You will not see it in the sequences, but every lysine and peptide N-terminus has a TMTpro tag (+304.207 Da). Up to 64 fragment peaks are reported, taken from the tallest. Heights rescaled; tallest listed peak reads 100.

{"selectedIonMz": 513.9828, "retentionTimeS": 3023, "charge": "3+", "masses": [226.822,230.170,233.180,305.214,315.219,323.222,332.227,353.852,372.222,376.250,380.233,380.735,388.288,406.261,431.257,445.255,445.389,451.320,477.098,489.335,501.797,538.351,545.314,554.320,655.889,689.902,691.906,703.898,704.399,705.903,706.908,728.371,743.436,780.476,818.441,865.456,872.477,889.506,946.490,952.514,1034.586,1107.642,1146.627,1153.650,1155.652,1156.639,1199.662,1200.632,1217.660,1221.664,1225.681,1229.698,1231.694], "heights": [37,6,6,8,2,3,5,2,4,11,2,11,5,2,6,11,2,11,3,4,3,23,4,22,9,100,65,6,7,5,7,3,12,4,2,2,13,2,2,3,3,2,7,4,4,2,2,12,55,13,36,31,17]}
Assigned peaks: y(1) +K (451.320) | y(2) +S (538.351) | y(4) +EL (780.476) | b(1) +A (376.250) | b(2) +I (489.335) | b(3)(2+) +R (323.222) | b(4)(2+) +D (380.735) | b(5) +E (889.506) | b(5)(2+) (445.255) | b(6)(2+) +L (501.797) | b(7)(2+) +S (545.314) | y(6)-NH3 (1034.586) | b(4)-NH3 (743.436) | b(4)-NH3(2+) (372.222) | b(5)-NH3 (872.477) | intact tag (305.214)
Putative peptide: AIRDELSK (99%)
PTMs: only the fixed ones
Elemental formula: C55[13C]14H120N14[15N]4O20
Calculated monoisotopic mass: 1538.9277 Da
Matched intensity: 20%
Organism: Bdellovibrio bacteriovorus
Observed mass: 1538.927 Da

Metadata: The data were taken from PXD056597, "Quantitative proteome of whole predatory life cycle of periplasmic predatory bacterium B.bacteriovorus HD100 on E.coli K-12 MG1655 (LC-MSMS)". organism=Bdellovibrio bacteriovorus HD100. Digested with trypsin. The mass spectrometer was Orbitrap Fusion Lumos.